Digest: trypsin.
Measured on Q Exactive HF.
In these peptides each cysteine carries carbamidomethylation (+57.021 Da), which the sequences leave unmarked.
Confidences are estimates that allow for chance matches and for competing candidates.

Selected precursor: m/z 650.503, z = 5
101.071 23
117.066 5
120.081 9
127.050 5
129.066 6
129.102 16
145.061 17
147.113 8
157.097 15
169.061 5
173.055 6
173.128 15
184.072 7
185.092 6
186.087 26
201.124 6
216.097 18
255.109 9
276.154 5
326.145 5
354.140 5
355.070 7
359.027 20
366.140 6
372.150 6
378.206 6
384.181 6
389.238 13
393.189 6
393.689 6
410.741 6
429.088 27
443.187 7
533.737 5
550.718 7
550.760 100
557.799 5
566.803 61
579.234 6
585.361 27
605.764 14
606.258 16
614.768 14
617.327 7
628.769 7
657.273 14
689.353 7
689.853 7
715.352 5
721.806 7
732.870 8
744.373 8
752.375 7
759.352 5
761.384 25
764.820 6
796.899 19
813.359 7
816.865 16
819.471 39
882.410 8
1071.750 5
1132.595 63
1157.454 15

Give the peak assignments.
147.113 [y1 +K]; 276.154 [y2 +E]; 389.238 [y3 +L]; 585.361 [y5 +PV]; 819.471 [y7 +PH]; 1132.595 [y10 +PSE]; 566.803 [y10^2]; 378.206 [y10^3]; 617.327 [y11^2 +T]; 689.353 [y13^2 +GS]; 732.870 [y14^2 +S]; 761.384 [y15^2 +G]; 796.899 [y16^2 +A]; 145.061 [b2 +GS]; 657.273 [b7]; 813.359 [b9 +GV]; 550.718 [b12^2 +DGN(deam)]; 1157.454 [b13 +G]; 579.234 [b13^2]; 628.769 [b14^2 +V]; 764.820 [b17^2 +GQS]; 129.102 [y1-18]; 557.799 [y10-18^2]; 752.375 [y15-18^2]; 127.050 [b2-18]; 184.072 [b3-18]; 117.066 [a2]; 129.066 [internal AG]; 157.097 [internal GV]; 173.055 [internal DG]; 185.092 [internal PS]; 186.087 [internal GQ]; 216.097 [internal QS]; 101.071 [imm(Q)]; 120.081 [imm(F)]; 689.853 [y13^2 iso1]

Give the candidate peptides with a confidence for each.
{"GSGFGHNGVDGN(deam)GVGQSQAGSGSTPSEPHPVLEK": "highly likely"}

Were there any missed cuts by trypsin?
The peptide contains none.

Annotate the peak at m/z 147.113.
It is y1 at m/z 147.113: the last residue (K), charge 1+.

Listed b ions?
b2, b7, b9, b12, b13, b14 and b17.

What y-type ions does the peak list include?
y1, y2, y3, y5, y7, y10, y11, y13, y14, y15 and y16.